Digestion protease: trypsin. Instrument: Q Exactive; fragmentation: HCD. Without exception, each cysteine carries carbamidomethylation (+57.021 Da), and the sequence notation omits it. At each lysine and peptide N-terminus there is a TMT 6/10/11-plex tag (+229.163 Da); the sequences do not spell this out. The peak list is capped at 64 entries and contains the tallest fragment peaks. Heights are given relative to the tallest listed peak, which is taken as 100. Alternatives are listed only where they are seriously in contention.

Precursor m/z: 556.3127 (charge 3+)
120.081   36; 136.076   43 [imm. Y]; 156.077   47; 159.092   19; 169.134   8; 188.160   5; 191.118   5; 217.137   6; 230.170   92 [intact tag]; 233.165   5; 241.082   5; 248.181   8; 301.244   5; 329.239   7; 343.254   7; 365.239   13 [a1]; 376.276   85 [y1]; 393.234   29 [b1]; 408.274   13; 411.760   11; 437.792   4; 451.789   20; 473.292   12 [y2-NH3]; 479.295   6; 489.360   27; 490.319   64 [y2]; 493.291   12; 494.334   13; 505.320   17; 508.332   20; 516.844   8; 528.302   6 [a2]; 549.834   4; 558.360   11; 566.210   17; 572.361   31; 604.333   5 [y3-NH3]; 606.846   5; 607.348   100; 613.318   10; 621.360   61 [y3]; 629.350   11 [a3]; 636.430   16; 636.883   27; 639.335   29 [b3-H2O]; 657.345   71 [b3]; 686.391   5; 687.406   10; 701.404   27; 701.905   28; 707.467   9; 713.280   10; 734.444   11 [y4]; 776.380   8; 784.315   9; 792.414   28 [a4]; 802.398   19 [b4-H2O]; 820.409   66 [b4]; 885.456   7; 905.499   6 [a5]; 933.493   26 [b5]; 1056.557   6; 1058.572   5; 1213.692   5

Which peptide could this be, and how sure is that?
YYTYLIMNK
Probability: 99%